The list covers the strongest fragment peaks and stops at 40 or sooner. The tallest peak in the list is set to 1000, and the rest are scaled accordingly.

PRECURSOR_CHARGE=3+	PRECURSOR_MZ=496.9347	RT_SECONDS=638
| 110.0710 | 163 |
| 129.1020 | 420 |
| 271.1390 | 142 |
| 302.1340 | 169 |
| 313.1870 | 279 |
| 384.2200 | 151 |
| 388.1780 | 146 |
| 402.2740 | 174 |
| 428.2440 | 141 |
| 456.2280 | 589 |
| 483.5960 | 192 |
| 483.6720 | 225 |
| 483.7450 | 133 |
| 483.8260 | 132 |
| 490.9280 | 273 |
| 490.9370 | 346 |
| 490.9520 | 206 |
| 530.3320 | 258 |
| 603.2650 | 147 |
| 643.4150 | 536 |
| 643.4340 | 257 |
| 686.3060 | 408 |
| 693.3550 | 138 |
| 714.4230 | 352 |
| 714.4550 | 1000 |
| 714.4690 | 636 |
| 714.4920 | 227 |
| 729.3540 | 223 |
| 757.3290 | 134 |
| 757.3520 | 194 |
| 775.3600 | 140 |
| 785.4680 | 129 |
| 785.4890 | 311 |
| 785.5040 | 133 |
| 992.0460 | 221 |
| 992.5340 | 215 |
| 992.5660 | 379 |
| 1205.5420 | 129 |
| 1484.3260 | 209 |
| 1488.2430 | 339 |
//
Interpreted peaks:
m/z 402.27: y4
m/z 530.33: y5
m/z 643.42: y6
m/z 714.46: y7
m/z 785.49: y8
m/z 456.23: b4
m/z 603.27: b5
m/z 302.13: b5^2
m/z 775.36: b7
m/z 388.18: b7^2
m/z 129.10: y1-H2O
m/z 686.31: b6-H2O
m/z 757.35: b7-H2O
m/z 428.24: a4
m/z 490.94: precursor-H2O^3
m/z 271.14: int. QAA
m/z 313.19: int. ALQ
m/z 384.22: int. AALQ
Assignment: RQGNM(+15.99)TAALQAALK
Probability correct: 99%
Modified residues: oxidation on M5
Formula: C61H109N21O20S
Calculated mass: 1487.7878 Da
Error: -3.7 ppm
Cleavages seen: 7 of 13
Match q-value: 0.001
Protein match: Actin-related protein 2/3 complex subunit 5 (ARPC5, O15511)
Residues: 47-60

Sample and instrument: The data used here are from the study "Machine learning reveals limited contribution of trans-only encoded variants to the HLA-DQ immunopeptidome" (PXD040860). The analysed material came from Homo sapiens. Conditions of this sample: run type: fraction series; strain: IHW09060; material: HLA-homozygous B lymphoblastoid cells; medium: RPMI with 15% fetal bovine serum and sodium pyruvate; extract: HLA-DQ-bound peptides (SPVL3 antibody affinity eluate); fraction: RP-HPLC fraction 21. Sample preparation did not include digestion with a protease. Spectra from TripleTOF 5600.